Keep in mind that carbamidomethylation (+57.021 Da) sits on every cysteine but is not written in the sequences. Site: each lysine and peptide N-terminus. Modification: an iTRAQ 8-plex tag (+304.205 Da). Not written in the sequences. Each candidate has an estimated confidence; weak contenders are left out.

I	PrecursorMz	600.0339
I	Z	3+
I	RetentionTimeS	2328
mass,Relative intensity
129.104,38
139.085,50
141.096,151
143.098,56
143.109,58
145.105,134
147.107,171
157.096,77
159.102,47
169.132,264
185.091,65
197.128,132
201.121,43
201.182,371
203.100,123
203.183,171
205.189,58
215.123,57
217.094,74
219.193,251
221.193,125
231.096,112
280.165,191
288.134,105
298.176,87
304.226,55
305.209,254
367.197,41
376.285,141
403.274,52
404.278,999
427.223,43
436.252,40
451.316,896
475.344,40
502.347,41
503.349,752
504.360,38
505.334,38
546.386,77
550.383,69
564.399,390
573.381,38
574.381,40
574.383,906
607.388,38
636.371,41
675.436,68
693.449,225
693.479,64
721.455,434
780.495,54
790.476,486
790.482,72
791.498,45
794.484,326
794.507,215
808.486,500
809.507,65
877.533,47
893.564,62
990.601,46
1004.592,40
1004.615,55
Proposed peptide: VVAFSPVTELK (confidence 99%)
Modifications: only the fixed ones
Molecular formula: C70[13C]14H140N18[15N]2O22
Precursor error: -3.5 ppm
Explained intensity: 69%
Protein: ATP-dependent 6-phosphofructokinase, liver type (Pfkl, P12382)
Location: 716-726
Measured neutral mass: 1797.080 Da
Residues whose order the peaks leave open: none
Identified fragments: b1 at 404.28, b3 at 574.38, y1 at 451.32, b2 at 503.35, b5 at 808.49, b5-H2O at 790.48, b4 at 721.46, y2 at 564.40, y4 at 794.48, PV-CO internal at 169.13, y3 at 693.45, PVT-H2O internal at 280.17, a1 at 376.29, PV internal at 197.13, TE-CO internal at 203.10, TE internal at 231.10, PVT internal at 298.18, a3 at 546.39, SP-CO internal at 157.10, y3-H2O at 675.44, SP internal at 185.09, y5 at 893.56, b7 at 1004.62, a5 at 780.50, y6 at 990.60, VT internal at 201.12

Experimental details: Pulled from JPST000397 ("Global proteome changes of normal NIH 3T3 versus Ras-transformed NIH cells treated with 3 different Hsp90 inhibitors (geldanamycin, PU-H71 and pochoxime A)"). Derived from Mus musculus. The sample: material: cultured fibroblast cells; time: 24 h treatment; medium: DMEM with 10% fetal bovine serum; mixed in run: normal NIH-3T3 and Ras-transformed NIH-3T3 cells treated with vehicle (DMSO), geldanamycin, PU-H71 or pochoxime A. Digested with trypsin. The mass spectrometer used for acquisition was TripleTOF 5600.